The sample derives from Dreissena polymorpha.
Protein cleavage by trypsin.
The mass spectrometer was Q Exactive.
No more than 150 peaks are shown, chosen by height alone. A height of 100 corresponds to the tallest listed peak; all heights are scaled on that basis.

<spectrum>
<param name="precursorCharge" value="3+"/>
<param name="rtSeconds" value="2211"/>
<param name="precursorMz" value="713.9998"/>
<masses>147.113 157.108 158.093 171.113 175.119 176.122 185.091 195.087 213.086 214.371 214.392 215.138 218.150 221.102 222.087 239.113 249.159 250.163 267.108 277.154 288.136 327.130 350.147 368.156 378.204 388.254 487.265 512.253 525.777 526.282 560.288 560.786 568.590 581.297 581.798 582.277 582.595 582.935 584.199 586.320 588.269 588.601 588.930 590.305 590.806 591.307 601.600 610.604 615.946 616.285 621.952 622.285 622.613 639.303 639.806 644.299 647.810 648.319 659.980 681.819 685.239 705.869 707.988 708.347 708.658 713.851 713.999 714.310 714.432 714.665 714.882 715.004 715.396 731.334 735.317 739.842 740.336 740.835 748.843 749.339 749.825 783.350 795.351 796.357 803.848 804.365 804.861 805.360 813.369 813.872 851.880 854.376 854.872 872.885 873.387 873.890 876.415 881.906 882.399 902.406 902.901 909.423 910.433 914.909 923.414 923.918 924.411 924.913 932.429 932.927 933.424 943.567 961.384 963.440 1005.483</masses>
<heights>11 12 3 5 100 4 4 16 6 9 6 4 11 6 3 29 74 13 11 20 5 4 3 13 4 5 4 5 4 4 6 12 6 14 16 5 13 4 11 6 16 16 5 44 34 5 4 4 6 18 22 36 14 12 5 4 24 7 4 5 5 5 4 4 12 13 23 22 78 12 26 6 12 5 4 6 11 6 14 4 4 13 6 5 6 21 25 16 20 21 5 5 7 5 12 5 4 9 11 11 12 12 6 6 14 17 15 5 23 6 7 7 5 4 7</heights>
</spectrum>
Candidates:
- YLTHESDDERWETFRR [0.99]
Molecular formula: C93H134N28O31
Monoisotopic mass: 2138.9770 Da
Cleavages seen: 9 of 15
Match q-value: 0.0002
Taxon: Dreissena polymorpha
Measured neutral mass: 2138.978 Da
Residues whose order the peaks leave open: Y1-L2, R10-R15
Fragment matches: y1-H2O+ (157.108); y1-NH3+ (158.093); y1+ (175.119); y1+ iso1 (176.122); int LT (215.138); int TH-H2O (221.102); int TH (239.113); a2+ (249.159); a2+ iso1 (250.163); int HE (267.108); b2+ (277.154); int THE-H2O (350.147); int THE (368.156); b3+ (378.204); y7++ (525.777); y7++ iso1 (526.282); y8-H2O++ (581.297); y8-NH3++ (581.798); y13+++ (588.269); y13+++ iso1 (588.601); y13+++ iso2 (588.930); y8++ (590.305); y8++ iso1 (590.806); y8++ iso2 (591.307); y14+++ (621.952); y14+++ iso1 (622.285); y9-NH3++ (639.303); y9-NH3++ iso1 (639.806); b5+ (644.299); y9++ (647.810); p-H2O+++ (707.988); p+++ (713.999); b6+ (731.334); y11-H2O++ (739.842); y11-NH3++ (740.336); y11-NH3++ iso1 (740.835); y11++ (748.843); y11++ iso1 (749.339); y12-H2O++ (804.365); y12-NH3++ (804.861); y12-NH3++ iso1 (805.360); y12++ (813.369); y12++ iso1 (813.872); y13-H2O++ (872.885); y13-NH3++ (873.387); y13-NH3++ iso1 (873.890); y13++ (881.906); y14-H2O++ (923.414); y14-H2O++ iso1 (923.918); y14++ (932.429); y14++ iso1 (932.927); y14++ iso2 (933.424); b8+ (961.384)